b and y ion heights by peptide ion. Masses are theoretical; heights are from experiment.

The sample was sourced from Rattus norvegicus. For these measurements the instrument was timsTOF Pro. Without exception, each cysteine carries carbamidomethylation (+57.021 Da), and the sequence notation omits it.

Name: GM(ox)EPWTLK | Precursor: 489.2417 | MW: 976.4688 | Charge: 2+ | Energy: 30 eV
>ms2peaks
[260.197]=68 [y2]
[334.107]=74 [b3]
[361.245]=60 [y3]
[547.324]=89 [y4]
[644.377]=100 [y5]
[718.286]=55 [b6]
[773.419]=55 [y6]

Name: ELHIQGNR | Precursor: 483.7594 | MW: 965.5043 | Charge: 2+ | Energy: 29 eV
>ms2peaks
[243.134]=4 [b2]
[289.162]=4 [y2]
[346.183]=20 [y3]
[380.193]=30 [b3]
[474.242]=88 [y4]
[493.277]=12 [b4]
[587.326]=100 [y5]
[621.336]=5 [b5]
[678.357]=1 [b6]
[724.385]=20 [y6]
[792.400]=4 [b7]
[837.469]=1 [y7]

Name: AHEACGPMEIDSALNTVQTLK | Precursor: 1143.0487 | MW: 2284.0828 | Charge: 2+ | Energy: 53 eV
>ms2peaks
[338.146]=93 [b3]
[489.303]=79 [y4]
[588.372]=89 [y5]
[626.235]=100 [b6]
[1074.615]=66 [y10]
[1096.455]=40 [b10]
[1697.726]=16 [b16]

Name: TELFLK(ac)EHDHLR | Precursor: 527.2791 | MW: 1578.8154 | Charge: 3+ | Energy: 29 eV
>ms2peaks
[231.098]=40 [b2]
[288.203]=26 [y2]
[344.182]=46 [b3]
[425.262]=52 [y3]
[488.752]=62 [y7^2]
[540.289]=31 [y4]
[545.294]=71 [y8^2]
[578.288]=25 [b9^2]
[618.828]=100 [y9^2]
[675.370]=50 [y10^2]
[677.348]=65 [y5]
[739.891]=30 [y11^2]
[806.390]=42 [y6]
[976.496]=24 [y7]
[1089.580]=12 [y8]

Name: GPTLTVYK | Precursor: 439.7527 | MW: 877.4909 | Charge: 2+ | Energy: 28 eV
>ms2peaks
[310.176]=64 [y2]
[369.213]=76 [b4]
[409.245]=30 [y3]
[510.292]=50 [y4]
[569.329]=35 [b6]
[623.376]=100 [y5]
[724.424]=38 [y6]
[821.477]=36 [y7]

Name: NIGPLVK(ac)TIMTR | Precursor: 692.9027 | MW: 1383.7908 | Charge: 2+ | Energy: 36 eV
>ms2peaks
[228.134]=50 [b2]
[276.167]=78 [y2]
[407.207]=58 [y3]
[495.293]=54 [b5]
[520.291]=7 [y4]
[594.361]=27 [b6]
[621.339]=96 [y5]
[791.444]=100 [y6]
[890.513]=45 [y7]
[1003.597]=36 [y8]
[1100.650]=52 [y9]
[1157.671]=67 [y10]

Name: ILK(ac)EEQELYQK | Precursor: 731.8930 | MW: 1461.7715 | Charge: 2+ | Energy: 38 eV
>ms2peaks
[227.175]=100 [b2]
[275.171]=97 [y2]
[397.281]=89 [b3]
[438.235]=83 [y3]
[526.324]=85 [b4]
[551.319]=60 [y4]
[655.366]=69 [b5]
[680.361]=53 [y5]
[808.420]=93 [y6]
[912.467]=69 [b7]
[937.463]=97 [y7]
[1025.551]=50 [b8]
[1066.505]=69 [y8]
[1236.611]=62 [y9]
[1349.695]=42 [y10]

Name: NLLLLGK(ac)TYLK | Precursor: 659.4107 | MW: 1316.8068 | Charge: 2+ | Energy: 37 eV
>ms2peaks
[228.134]=21 [b2]
[260.197]=29 [y2]
[341.218]=62 [b3]
[423.260]=23 [y3]
[454.302]=17 [b4]
[524.308]=27 [y4]
[567.386]=12 [b5]
[694.413]=17 [y5]
[751.435]=100 [y6]
[794.513]=20 [b7]
[864.519]=61 [y7]
[895.561]=13 [b8]
[977.603]=36 [y8]
[1090.687]=30 [y9]

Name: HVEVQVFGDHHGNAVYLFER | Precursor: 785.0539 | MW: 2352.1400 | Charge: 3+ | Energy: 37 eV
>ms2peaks
[237.135]=100 [b2]
[366.177]=49 [b3]
[451.230]=76 [y3]
[465.246]=33 [b4]
[564.314]=49 [y4]
[574.778]=64 [b10^2]
[593.304]=47 [b5]
[603.307]=66 [y10^2]
[643.307]=68 [b11^2]
[671.818]=30 [b12^2]
[671.836]=63 [y11^2]
[692.373]=64 [b6]
[727.377]=62 [y5]
[728.839]=53 [b13^2]
[729.350]=38 [y12^2]
[757.860]=56 [y13^2]
[764.358]=7 [b14^2]
[826.446]=30 [y6]
[831.395]=71 [y14^2]
[839.441]=14 [b7]
[880.929]=83 [y15^2]
[895.424]=62 [b16^2]
[896.462]=45 [b8]
[897.483]=52 [y7]
[944.958]=46 [y16^2]
[994.492]=45 [y17^2]
[1011.489]=22 [b9]
[1011.526]=64 [y8]
[1059.014]=87 [y18^2]
[1068.547]=60 [y9]
[1108.548]=43 [y19^2]
[1148.548]=36 [b10]
[1205.606]=29 [y10]

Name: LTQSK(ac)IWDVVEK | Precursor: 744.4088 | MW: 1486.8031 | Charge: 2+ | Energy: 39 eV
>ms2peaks
[276.155]=41 [y2]
[343.198]=22 [b3]
[375.224]=41 [y3]
[430.230]=30 [b4]
[474.292]=65 [y4]
[589.319]=31 [y5]
[600.335]=55 [b5]
[713.419]=47 [b6]
[775.398]=100 [y6]
[888.483]=4 [y7]
[899.499]=23 [b7]
[1014.525]=19 [b8]
[1058.588]=7 [y8]
[1113.594]=7 [b9]
[1145.620]=40 [y9]
[1273.679]=57 [y10]

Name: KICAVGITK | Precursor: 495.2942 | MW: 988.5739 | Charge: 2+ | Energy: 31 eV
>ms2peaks
[248.160]=52 [y2]
[418.266]=30 [y4]
[473.254]=42 [b4]
[517.334]=100 [y5]
[572.323]=47 [b5]
[588.372]=48 [y6]
[629.344]=30 [b6]
[742.428]=51 [b7]
[748.402]=61 [y7]
[843.476]=56 [b8]
[861.486]=41 [y8]